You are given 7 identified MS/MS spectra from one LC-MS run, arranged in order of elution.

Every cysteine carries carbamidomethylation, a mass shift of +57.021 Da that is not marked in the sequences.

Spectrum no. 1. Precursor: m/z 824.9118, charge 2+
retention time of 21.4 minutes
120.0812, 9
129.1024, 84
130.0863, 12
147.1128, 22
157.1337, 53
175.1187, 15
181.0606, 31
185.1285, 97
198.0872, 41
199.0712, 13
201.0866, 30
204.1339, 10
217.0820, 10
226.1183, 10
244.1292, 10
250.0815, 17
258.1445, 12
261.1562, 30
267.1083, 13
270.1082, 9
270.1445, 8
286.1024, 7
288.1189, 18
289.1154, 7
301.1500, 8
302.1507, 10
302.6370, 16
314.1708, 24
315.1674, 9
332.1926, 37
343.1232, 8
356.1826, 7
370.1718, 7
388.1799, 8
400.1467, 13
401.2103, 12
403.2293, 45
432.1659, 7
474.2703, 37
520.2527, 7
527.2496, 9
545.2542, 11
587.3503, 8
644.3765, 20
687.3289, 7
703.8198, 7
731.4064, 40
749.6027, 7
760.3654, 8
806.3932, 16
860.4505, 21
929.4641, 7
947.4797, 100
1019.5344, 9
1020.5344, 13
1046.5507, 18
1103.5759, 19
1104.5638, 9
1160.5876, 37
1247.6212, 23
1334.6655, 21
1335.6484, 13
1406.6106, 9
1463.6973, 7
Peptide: IAESSGGVSESGLAAANK with an M+1 precursor
ID confidence: 99%
Assigned peaks: {"147.11": "y1", "261.16": "y2", "332.19": "y3", "403.23": "y4", "474.27": "y5", "587.35": "y6", "644.38": "y7", "731.41": "y8", "860.45": "y9", "947.48": "y10", "1046.55": "y11", "1103.58": "y12", "1160.59": "y13", "1247.62": "y14", "1334.67": "y15", "1463.70": "y16", "185.13": "b2", "314.17": "b3", "545.25": "b6", "129.10": "y1-H2O", "130.09": "y1-NH3", "244.13": "y2-NH3", "315.17": "y3-NH3", "929.46": "y10-H2O", "527.25": "b6-H2O", "157.13": "a2", "199.07": "int ES-H2O", "201.09": "int AE", "217.08": "int ES", "258.14": "int SGL", "270.11": "int AES-H2O", "288.12": "int AES", "289.12": "int SSGG", "301.15": "int SGGV"}

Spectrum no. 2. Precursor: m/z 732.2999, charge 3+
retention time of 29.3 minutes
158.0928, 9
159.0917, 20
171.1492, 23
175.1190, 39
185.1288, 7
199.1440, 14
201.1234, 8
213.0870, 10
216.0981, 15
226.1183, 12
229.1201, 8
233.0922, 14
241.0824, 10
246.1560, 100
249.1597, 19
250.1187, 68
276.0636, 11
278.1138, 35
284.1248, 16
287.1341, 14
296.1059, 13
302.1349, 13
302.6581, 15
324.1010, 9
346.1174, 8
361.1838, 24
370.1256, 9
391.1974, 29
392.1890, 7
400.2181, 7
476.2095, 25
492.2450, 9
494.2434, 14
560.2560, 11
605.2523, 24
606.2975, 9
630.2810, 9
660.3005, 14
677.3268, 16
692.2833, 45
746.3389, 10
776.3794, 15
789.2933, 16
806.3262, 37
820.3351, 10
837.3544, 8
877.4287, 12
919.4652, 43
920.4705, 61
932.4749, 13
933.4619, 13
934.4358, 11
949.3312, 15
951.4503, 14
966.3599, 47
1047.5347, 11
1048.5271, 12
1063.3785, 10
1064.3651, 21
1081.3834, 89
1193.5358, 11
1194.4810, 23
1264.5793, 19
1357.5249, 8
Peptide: NYLTNACYIDCNSEDDAR with an M+1 precursor
ID confidence: 99%
Assigned peaks: {"175.12": "y1", "246.16": "y2", "361.18": "y3", "476.21": "y4", "605.25": "y5", "692.28": "y6", "806.33": "y7", "966.36": "y8", "1081.38": "y9", "1357.52": "y11", "278.11": "b2", "391.20": "b3", "492.25": "b4", "677.33": "b6", "837.35": "b7", "158.09": "y1-NH3", "789.29": "y7-NH3", "949.33": "y8-NH3", "1063.38": "y9-H2O", "1064.37": "y9-NH3", "660.30": "b6-NH3", "820.34": "b7-NH3", "250.12": "a2", "201.12": "int ID-CO", "216.10": "int TN", "229.12": "int ID", "276.06": "int DC", "287.13": "int TNA", "296.11": "int CY-CO", "324.10": "int CY", "346.12": "int NAC", "400.22": "int LTNA"}

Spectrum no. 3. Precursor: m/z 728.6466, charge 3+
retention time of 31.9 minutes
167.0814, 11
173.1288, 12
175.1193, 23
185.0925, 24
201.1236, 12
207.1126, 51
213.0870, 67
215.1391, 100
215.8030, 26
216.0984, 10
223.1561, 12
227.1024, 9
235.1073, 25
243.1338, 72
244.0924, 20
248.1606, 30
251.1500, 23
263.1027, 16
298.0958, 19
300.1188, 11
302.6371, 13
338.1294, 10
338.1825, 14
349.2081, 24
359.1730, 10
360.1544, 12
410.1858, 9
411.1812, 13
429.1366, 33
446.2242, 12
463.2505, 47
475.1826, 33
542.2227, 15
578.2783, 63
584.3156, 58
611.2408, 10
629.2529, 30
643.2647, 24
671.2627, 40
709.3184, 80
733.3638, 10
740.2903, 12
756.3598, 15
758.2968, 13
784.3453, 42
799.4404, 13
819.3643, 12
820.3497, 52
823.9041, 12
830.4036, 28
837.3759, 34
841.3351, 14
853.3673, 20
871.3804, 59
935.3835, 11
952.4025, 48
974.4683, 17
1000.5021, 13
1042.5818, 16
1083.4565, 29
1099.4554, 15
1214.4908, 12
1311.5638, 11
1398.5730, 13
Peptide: LEMCHLSPDFDQMDNTTK with an M+2 precursor
ID confidence: 99%
Assigned peaks: {"248.16": "y2", "349.21": "y3", "463.25": "y4", "578.28": "y5", "709.32": "y6", "837.38": "y7", "952.40": "y8", "1214.49": "y10", "1311.56": "y11", "1398.57": "y12", "243.13": "b2", "671.26": "b5", "784.35": "b6", "871.38": "b7", "1083.46": "b9", "446.22": "y4-NH3", "819.36": "y7-H2O", "820.35": "y7-NH3", "410.19": "y7-H2O++", "935.38": "y8-NH3", "853.37": "b7-H2O", "215.14": "a2", "643.26": "a5", "167.08": "int SP-H2O", "173.13": "int LS-CO", "185.09": "int SP", "201.12": "int LS", "213.09": "int PD", "216.10": "int NT", "223.16": "int HL-CO", "235.11": "int DF-CO", "244.09": "int DQ", "251.15": "int HL", "263.10": "int DF", "298.10": "int CH", "300.12": "int SPD", "338.18": "int HLS", "360.15": "int PDF", "411.18": "int CHL", "429.14": "int MCH", "475.18": "int PDFD", "542.22": "int MCHL"}

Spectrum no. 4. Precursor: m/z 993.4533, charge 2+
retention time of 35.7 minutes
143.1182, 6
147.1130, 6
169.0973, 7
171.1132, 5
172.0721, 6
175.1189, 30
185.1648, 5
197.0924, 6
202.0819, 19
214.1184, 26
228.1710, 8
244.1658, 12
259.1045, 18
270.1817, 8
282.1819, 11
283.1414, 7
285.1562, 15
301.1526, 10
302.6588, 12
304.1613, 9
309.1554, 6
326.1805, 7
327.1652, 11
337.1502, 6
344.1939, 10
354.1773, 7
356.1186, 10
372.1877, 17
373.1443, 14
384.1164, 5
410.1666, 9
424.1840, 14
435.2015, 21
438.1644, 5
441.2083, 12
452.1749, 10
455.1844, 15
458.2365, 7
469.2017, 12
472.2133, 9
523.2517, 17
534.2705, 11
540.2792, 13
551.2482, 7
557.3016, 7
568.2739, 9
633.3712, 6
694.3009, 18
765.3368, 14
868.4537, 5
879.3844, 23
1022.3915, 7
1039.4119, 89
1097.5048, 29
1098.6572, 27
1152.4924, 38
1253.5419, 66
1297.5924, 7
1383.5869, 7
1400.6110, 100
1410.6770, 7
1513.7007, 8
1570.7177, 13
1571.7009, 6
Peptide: VNSNGIFTICNACVMER with an M+1 precursor
ID confidence: 95%
Assigned peaks: {"175.12": "y1", "304.16": "y2", "435.20": "y3", "534.27": "y4", "694.30": "y5", "765.34": "y6", "879.38": "y7", "1039.41": "y8", "1152.49": "y9", "1253.54": "y10", "1400.61": "y11", "1513.70": "y12", "1570.72": "y13", "214.12": "b2", "301.15": "b3", "472.21": "b5", "1022.39": "y8-NH3", "1383.59": "y11-NH3", "197.09": "b2-NH3", "283.14": "b3-H2O", "455.18": "b5-NH3", "568.27": "b6-NH3", "143.12": "int GI-CO", "171.11": "int GI", "172.07": "int NG", "202.08": "int NS", "259.10": "int SNG", "285.16": "int NGI", "372.19": "int SNGI", "373.14": "int NSNG"}

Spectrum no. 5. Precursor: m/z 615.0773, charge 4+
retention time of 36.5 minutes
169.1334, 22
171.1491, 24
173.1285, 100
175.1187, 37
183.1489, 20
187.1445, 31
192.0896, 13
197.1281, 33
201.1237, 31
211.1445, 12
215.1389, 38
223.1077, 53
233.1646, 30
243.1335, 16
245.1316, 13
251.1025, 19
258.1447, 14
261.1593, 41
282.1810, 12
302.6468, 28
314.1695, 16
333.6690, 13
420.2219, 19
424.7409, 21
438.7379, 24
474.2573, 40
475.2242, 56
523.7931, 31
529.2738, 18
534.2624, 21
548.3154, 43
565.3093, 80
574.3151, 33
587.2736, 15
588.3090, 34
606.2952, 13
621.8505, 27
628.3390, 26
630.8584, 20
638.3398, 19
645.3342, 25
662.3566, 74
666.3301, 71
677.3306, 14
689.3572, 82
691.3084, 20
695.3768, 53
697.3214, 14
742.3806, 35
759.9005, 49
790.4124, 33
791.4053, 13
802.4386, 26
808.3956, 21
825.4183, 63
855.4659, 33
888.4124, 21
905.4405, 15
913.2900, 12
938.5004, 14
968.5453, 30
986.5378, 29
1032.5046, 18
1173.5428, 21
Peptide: GRDTVHPLAVTLEELYNGSTRK with an M+1 precursor
ID confidence: 99%
Assigned peaks: {"548.32": "y5", "662.36": "y6", "825.42": "y7", "938.50": "y8", "565.31": "y15+++", "529.27": "b5", "666.33": "b6", "333.67": "b6++", "438.74": "b8++", "474.26": "b9++", "523.79": "b10++", "574.32": "b11++", "630.86": "b12++", "695.38": "b13++", "759.90": "b14++", "645.33": "y6-NH3", "808.40": "y7-NH3", "621.85": "b12-H2O++", "638.34": "a6", "282.18": "int PLA"}

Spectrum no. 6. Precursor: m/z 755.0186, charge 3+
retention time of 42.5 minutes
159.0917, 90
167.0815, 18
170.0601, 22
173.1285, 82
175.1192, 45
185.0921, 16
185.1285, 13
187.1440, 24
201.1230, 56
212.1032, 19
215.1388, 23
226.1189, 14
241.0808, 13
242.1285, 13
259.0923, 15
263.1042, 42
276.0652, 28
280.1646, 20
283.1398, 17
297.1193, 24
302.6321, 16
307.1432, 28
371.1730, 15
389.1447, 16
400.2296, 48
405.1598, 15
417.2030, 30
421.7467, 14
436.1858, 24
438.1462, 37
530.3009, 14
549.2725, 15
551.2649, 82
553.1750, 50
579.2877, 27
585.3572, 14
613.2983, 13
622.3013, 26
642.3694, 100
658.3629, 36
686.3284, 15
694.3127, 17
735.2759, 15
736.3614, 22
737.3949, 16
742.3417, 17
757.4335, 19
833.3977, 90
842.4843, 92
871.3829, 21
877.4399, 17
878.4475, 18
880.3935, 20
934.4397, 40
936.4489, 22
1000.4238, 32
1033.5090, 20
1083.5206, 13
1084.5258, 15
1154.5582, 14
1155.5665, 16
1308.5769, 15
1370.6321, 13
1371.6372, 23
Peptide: WTTLCDISEAFNKDFQER with an M+3 precursor
ID confidence: 90%
Assigned peaks: {"175.12": "y1", "579.29": "y4", "694.31": "y5", "936.45": "y7", "1083.52": "y8", "1154.56": "y9", "1370.63": "y11", "871.38": "y14-NH3++", "371.17": "b3-H2O", "159.09": "immonium W", "1084.53": "y8 M+1", "1155.57": "y9 M+1", "1371.64": "y11 M+1"}

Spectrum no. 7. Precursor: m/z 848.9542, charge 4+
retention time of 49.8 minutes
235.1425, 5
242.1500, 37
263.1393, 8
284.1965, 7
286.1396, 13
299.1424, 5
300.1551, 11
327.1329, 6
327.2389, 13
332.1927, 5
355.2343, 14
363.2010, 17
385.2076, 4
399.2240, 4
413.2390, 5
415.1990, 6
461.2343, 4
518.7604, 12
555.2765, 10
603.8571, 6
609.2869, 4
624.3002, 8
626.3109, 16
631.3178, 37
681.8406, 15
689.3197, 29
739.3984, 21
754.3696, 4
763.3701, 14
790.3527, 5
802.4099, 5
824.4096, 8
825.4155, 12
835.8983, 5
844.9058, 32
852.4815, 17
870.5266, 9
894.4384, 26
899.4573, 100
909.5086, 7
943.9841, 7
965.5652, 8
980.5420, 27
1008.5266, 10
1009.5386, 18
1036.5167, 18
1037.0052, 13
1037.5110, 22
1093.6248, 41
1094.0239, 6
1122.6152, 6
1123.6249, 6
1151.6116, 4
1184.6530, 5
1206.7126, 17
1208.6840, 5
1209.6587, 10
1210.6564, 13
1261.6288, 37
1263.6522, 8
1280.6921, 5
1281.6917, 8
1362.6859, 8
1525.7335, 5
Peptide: AGLLPLSQEAIILGEVVYYTPQHPLPNDSTR with an M+1 precursor
ID confidence: 99%
Assigned peaks: {"363.20": "y3", "689.32": "y6", "802.41": "y7", "899.46": "y8", "1036.52": "y9", "518.76": "y9++", "1261.63": "y11", "631.32": "y11++", "1362.69": "y12", "681.84": "y12++", "1525.73": "y13", "763.37": "y13++", "844.91": "y14++", "894.44": "y15++", "1037.01": "y18++", "242.15": "b3", "355.23": "b4", "909.51": "b9", "980.54": "b10", "1093.62": "b11", "1206.71": "b12", "754.37": "y13-H2O++", "835.90": "y14-H2O++", "327.24": "a4", "235.14": "int VY-CO", "263.14": "int VY", "284.20": "int GLL", "286.14": "int GEV", "300.16": "int LGE", "327.13": "int YY", "385.21": "int GEVV", "399.22": "int LGEV", "413.24": "int ILGE", "555.28": "int PLSQE", "624.30": "int PLPNDS", "626.31": "int PLSQEA", "1037.51": "y18++ M+1"}

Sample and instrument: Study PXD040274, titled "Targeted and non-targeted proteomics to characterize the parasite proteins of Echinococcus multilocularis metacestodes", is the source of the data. The biological material was derived from Echinococcus multilocularis. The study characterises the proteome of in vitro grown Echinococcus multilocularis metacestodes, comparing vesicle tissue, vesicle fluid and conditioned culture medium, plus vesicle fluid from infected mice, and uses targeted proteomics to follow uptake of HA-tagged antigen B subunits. Vesicle tissue lysed in 8 M urea, reduced, alkylated, short SDS-PAGE, lane cut into five slices, in-gel trypsin digestion; nanoLC C18 40-min gradient on Q Exactive, data-dependent top-10 label-free acquisition. Recorded for this sample: material: metacestode vesicle tissue; method: nanoLC C18, Q Exactive, data-dependent label-free. The peptides come from proteins digested with trypsin. Fragmentation type: HCD.